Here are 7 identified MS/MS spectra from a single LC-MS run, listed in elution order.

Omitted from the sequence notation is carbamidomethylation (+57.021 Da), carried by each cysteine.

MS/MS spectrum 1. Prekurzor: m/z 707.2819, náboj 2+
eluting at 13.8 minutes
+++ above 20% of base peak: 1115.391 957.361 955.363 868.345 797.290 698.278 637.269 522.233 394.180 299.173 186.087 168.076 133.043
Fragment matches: 394.180 = y3 +SCK; 522.233 = y4 +Q; 637.269 = y5 +D; 797.290 = y6 +C; 868.345 = y7 +A; 955.363 = y8 +S; 1115.391 = y9 +C; 186.087 = b2 +QG; 299.173 = b3 +I; 168.076 = b2-H2O; 698.278 = precursor-H2O 2+; 133.043 = C(cam) immonium
ID: QGICSACDQSCK
Est. probability: 0.99

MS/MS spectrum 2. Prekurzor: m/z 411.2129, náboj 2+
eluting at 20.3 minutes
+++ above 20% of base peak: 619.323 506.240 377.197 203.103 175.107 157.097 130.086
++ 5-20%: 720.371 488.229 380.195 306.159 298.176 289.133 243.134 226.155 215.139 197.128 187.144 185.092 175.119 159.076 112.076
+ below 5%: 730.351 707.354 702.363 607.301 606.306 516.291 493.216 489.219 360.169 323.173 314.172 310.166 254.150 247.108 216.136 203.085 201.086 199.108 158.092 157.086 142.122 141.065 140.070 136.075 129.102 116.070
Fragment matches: 175.119 = y1 +R; 306.159 = y2 +M; 377.197 = y3 +A; 506.240 = y4 +E; 619.323 = y5 +L; 310.166 = y5 2+; 720.371 = y6 +T; 203.103 = b2 +TT; 158.092 = y1-NH3; 289.133 = y2-NH3; 360.169 = y3-NH3; 488.229 = y4-H2O; 702.363 = y6-H2O; 185.092 = b2-H2O; 298.176 = b3-H2O; 175.107 = a2; 187.144 = int(TL-CO); 197.128 = int(TL-H2O); 201.086 = int(EA); 203.085 = int(AM); 215.139 = int(TL); 243.134 = int(LE); 314.172 = int(LEA)
ID: TTLEAMR
Est. probability: 0.99

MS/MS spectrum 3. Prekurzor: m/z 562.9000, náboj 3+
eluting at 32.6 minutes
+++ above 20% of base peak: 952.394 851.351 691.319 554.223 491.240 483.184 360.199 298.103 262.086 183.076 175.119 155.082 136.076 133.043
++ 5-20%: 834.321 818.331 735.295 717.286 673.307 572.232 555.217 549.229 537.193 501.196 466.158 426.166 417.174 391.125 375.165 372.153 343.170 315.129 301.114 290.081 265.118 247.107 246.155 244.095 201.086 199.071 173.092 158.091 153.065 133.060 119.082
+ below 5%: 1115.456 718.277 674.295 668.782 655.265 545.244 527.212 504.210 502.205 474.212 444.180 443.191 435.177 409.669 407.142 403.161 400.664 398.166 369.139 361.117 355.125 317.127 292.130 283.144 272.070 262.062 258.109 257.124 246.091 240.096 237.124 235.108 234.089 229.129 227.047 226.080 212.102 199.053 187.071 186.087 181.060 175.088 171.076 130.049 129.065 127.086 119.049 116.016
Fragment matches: 175.119 = y1 +R; 246.155 = y2 +A; 360.199 = y3 +N; 491.240 = y4 +M; 691.319 = y6 +EA; 851.351 = y7 +C; 952.394 = y8 +T; 1115.456 = y9 +Y; 201.086 = b2 +EA; 501.196 = b5 +DQG; 572.232 = b6 +A; 735.295 = b7 +Y; 158.091 = y1-NH3; 229.129 = y2-NH3; 343.170 = y3-NH3; 474.212 = y4-NH3; 673.307 = y6-H2O; 674.295 = y6-NH3; 834.321 = y7-NH3; 417.174 = y7-H2O 2+; 549.229 = y9-H2O 2+; 183.076 = b2-H2O; 298.103 = b3-H2O; 426.166 = b4-H2O; 483.184 = b5-H2O; 554.223 = b6-H2O; 717.286 = b7-H2O; 818.331 = b8-H2O; 173.092 = a2; 129.065 = int(GA); 186.087 = int(QG); 187.071 = int(AD); 234.089 = int(TC-CO); 235.108 = int(AY); 237.124 = int(YT-CO); 244.095 = int(DQ); 246.091 = int(MN); 247.107 = int(YT-H2O); 257.124 = int(QGA); 262.086 = int(TC); 265.118 = int(YT); 272.070 = int(CE-H2O); 290.081 = int(CE); 292.130 = int(GAY); 301.114 = int(DQG); 315.129 = int(ADQ); 317.127 = int(AMN); 361.117 = int(CEA); 372.153 = int(ADQG); 133.043 = C(cam) immonium; 136.076 = Y immonium
ID: EADQGAYTCEAMNAR
Est. probability: 0.99

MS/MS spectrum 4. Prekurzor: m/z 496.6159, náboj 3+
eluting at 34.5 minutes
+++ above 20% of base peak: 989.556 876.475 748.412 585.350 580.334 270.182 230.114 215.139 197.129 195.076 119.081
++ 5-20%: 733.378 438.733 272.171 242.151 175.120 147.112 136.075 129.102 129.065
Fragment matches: 175.120 = y1 +R; 272.171 = y2 +P; 585.350 = y5 +ANK; 748.412 = y6 +Y; 876.475 = y7 +Q; 989.556 = y8 +I; 580.334 = y10 2+ +GL; 230.114 = b2 +TQ; 242.151 = int(IQ); 270.182 = int(VGL); 136.075 = Y immonium
ID: TQVGLIQYANKPR
Est. probability: 0.99

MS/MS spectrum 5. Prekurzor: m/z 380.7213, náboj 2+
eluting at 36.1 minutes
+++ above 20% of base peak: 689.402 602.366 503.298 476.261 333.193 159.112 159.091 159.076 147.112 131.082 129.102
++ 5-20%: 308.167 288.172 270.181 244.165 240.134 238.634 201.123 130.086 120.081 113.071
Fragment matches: 147.112 = y1 +K; 333.193 = y2 +W; 503.298 = y4 +GL; 602.366 = y5 +V; 689.402 = y6 +S; 159.076 = b2 +AS; 129.102 = y1-H2O; 130.086 = y1-NH3; 240.134 = b3-H2O; 131.082 = a2; 270.181 = int(VGL); 159.091 = W immonium
ID: ASVGLWK
Est. probability: 0.99

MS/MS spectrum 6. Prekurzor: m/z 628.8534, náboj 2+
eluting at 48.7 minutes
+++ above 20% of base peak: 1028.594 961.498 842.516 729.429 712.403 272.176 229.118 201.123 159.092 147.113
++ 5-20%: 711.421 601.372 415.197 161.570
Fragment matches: 147.113 = y1 +K; 601.372 = y5; 729.429 = y6 +Q; 842.516 = y7 +I; 1028.594 = y8 +W; 229.118 = b2 +VE; 415.197 = b3 +W; 712.403 = y6-NH3; 201.123 = a2; 159.092 = W immonium
ID: VEWIQQQVVK
Est. probability: 0.99

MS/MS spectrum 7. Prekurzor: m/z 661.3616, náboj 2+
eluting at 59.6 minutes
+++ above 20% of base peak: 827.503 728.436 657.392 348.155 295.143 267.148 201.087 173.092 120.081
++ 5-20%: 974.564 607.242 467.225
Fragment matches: 657.392 = y7; 728.436 = y8 +A; 827.503 = y9 +V; 974.564 = y10 +F; 201.087 = b2 +AE; 348.155 = b3 +F; 173.092 = a2; 267.148 = int(FF-CO); 295.143 = int(FF); 120.081 = F immonium
ID: AEFFVAPVGVASK
Est. probability: 0.90

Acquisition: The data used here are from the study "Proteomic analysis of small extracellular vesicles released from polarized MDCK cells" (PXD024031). Species sampled: Canis lupus familiaris. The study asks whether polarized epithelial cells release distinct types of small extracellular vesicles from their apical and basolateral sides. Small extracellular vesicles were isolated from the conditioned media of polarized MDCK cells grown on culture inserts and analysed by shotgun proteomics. Serum-free media cleared by stepwise centrifugation and 0.22 µm filtration; sEVs pelleted by ultracentrifugation (P100); TCA precipitation; DTT/iodoacetic acid; trypsin; SCX and C18 tip cleanup; EASY-nLC 1200 with Q Exactive Plus, data-dependent MS/MS. Sample details: strain: MDCK; material: small extracellular vesicles (100,000 g pellet) from conditioned medium; medium: culture medium without fetal bovine serum. Cleaved with trypsin.